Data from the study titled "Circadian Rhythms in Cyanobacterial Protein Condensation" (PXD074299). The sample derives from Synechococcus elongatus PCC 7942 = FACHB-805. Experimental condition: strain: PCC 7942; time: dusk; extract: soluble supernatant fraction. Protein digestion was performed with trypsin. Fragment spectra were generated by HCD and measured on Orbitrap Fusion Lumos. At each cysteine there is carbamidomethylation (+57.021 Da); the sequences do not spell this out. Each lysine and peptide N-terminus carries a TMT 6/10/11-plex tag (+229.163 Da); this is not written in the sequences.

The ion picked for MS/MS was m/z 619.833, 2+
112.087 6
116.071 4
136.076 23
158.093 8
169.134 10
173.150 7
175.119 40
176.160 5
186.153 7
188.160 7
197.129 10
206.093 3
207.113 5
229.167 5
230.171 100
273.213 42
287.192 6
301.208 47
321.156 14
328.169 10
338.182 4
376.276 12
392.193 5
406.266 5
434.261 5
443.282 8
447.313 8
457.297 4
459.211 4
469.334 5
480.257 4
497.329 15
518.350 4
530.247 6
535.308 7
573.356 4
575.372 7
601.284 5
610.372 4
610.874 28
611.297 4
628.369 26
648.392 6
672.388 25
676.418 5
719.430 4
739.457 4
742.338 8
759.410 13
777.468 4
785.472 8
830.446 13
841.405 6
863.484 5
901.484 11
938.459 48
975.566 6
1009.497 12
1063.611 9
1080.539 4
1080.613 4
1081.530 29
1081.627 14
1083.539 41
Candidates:
  APVMMAAYR, firm
Elemental formula: C52[13C]4H92N13[15N]O13S2; Calculated monoisotopic mass: 1237.6514 Da; Backbone bonds with an ion: 8 of 8; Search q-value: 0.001; Source protein: 4-hydroxy-3-methylbut-2-en-1-yl diphosphate synthase (ferredoxin) (ispG, Q31QC4); Organism: Synechococcus elongatus; Residues the ladder does not order: none
Labelled peaks: 175.119 = y1, 338.182 = y2, 480.257 = y4, 611.297 = y5, 742.338 = y6, 841.405 = y7, 938.459 = y8, 301.208 = b1, 497.329 = b3, 628.369 = b4, 759.410 = b5, 830.446 = b6, 901.484 = b7, 158.093 = y1-NH3, 321.156 = y2-NH3, 392.193 = y3-NH3, 273.213 = a1, 469.334 = a3, 169.134 = internal-PV-CO, 197.129 = internal-PV, 328.169 = internal-PVM, 459.211 = internal-PVMM, 530.247 = internal-PVMMA, 601.284 = internal-PVMMAA, 112.087 = immonium R-NH3, 136.076 = immonium Y, 230.171 = tag ion